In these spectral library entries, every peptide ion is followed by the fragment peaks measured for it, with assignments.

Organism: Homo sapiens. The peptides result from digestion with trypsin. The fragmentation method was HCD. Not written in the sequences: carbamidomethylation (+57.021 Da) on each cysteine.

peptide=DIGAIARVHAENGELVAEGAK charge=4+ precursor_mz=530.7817
101.071	7	GA-28 internal
102.055	12	immonium E
110.071	10	immonium H
118.086	6	?
120.081	14	?
129.066	5	GA internal
129.102	28	y1-18
130.086	12	y1-17
136.075	7	?
141.102	5	?
147.113	23	y1
156.102	5	?
171.113	5	IG internal
173.092	5	AE-28 internal
183.112	7	?
185.165	9	?
199.180	5	?
201.087	6	AE internal
201.123	100	a2
215.139	5	?
218.150	6	y2
229.118	18	b2
258.108	9	AEG internal
275.171	28	y3
286.138	8	b3
339.212	7	?
353.211	8	?
357.178	9	b4
386.202	8	y4-18
388.730	6	?
404.213	19	y4
415.193	9	?
453.252	8	?
467.268	4	b9^2
475.250	78	y5
510.273	8	?
524.596	6	?
538.783	12	?
562.261	14	?
567.306	9	b11^2
574.318	50	y6
589.307	12	?
594.791	6	?
603.303	20	?
607.294	5	?
624.329	11	b12^2
625.664	7	?
631.337	15	y19^3
652.838	25	b13^2
659.846	6	?
687.402	20	y7
703.360	16	y14-18^2
705.416	8	?
708.353	5	b14-18^2
708.846	12	b14-17^2
717.359	72	b14^2
747.388	7	?
773.901	16	b15^2
796.471	6	b8
860.470	5	?
905.493	4	?
933.524	10	b9
1004.569	4	b10
1205.607	4	?
ID confidence: 99%

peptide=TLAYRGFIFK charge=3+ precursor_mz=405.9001
101.071	13	?
102.055	2	?
103.054	1	?
110.072	3	?
120.081	41	immonium F
120.090	2	?
126.128	2	?
128.107	2	?
129.102	28	y1-18
130.086	22	y1-17
132.080	2	?
136.075	4	immonium Y
142.123	5	?
143.045	2	?
143.118	7	?
147.113	30	y1
157.134	2	?
169.133	4	?
170.060	2	?
173.128	13	?
178.052	2	?
183.112	2	?
187.144	100	a2
197.128	2	b2-18
201.123	4	?
207.113	2	?
215.139	8	b2
260.197	2	?
274.117	6	?
276.169	4	y2-18
277.153	2	y2-17
284.155	3	?
294.181	19	y2
302.115	2	?
340.697	10	?
343.215	7	?
391.209	3	AYR internal
403.495	3	?
414.230	2	?
431.516	3	?
431.765	5	?
432.016	6	?
456.281	3	?
456.533	13	?
456.781	7	?
465.763	6	y7^2
501.280	47	y8^2
554.339	2	?
557.822	13	y9^2
567.303	3	?
595.298	12	?
637.338	2	?
680.387	21	?
685.424	4	?
707.397	2	?
708.381	33	?
793.467	5	?
821.465	6	?
827.454	14	?
855.452	16	?
873.454	3	?
930.522	2	y7
940.527	3	?
968.528	2	?
ID confidence: 99%

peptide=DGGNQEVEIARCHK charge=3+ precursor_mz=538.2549
102.055	14	immonium E
110.071	90	immonium H
116.071	39	?
127.050	24	?
129.102	83	y1-18
130.086	26	y1-17
136.075	34	?
145.060	34	a2
147.112	30	y1
166.061	21	?
173.055	45	b2
187.144	26	?
200.139	16	?
230.076	14	b3
273.134	24	?
283.143	18	?
284.103	28	?
301.129	100	?
328.197	12	?
438.665	14	?
450.219	16	?
457.237	29	y7^2
473.321	25	?
474.257	17	?
477.244	13	?
477.581	35	?
477.910	16	?
483.254	19	?
483.586	22	?
491.263	15	?
506.770	55	y8^2
510.330	13	?
517.276	39	?
531.937	18	?
532.264	25	?
540.264	14	?
548.776	32	?
562.285	15	y9-18^2
571.291	49	y9^2
602.362	19	?
605.816	16	?
617.802	18	?
626.317	16	y10-18^2
626.808	52	y10-17^2
635.321	28	y10^2
646.835	16	?
647.334	19	?
655.843	25	?
656.345	51	?
671.338	14	y5
673.403	26	?
674.396	14	?
683.825	15	y11-17^2
692.342	23	y11^2
712.338	23	y12-17^2
720.355	16	?
720.855	30	y12^2
754.347	18	?
754.848	22	?
766.294	17	?
784.419	12	y6
787.438	38	?
840.427	20	?
854.416	12	?
ID confidence: 99%

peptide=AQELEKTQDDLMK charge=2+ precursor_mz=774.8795
102.056	8	immonium E
104.053	11	immonium M
127.087	10	?
129.102	61	y1-18
130.086	34	y1-17
136.076	17	?
147.113	70	y1
155.082	10	?
178.053	10	?
183.076	43	b2-17
200.103	100	b2
212.104	8	?
215.140	7	EL-28 internal
240.135	8	?
243.134	8	EL internal
244.130	7	?
258.110	11	QE internal
278.152	52	y2
312.120	11	b3-17
329.145	89	b3
329.181	7	?
372.179	8	ELE internal
391.237	23	y3
442.230	19	b4
506.264	28	y4
570.259	8	?
571.270	14	b5
576.752	10	?
579.769	12	b10^2
610.816	9	y10^2
621.295	11	y5
653.302	9	?
666.331	17	y11-18^2
675.334	34	y11^2
701.352	10	?
730.851	15	y12-17^2
739.361	7	y12^2
749.352	15	y6
757.352	10	?
765.880	22	precursor-18^2
797.357	7	?
800.410	7	b7
810.842	7	?
830.391	12	?
832.393	11	y7-18
850.393	49	y7
920.394	9	?
928.480	8	b8
941.425	8	?
959.439	8	?
978.493	51	y8
998.407	8	?
1043.495	17	b9
1055.457	8	?
1107.535	49	y9
1158.533	25	b10
1159.517	9	?
1220.625	34	y10
1271.611	10	b11
1272.604	12	b11 isotope
1331.654	8	y11-18
1349.663	49	y11
1350.644	12	?
1402.650	9	b12
ID confidence: 99%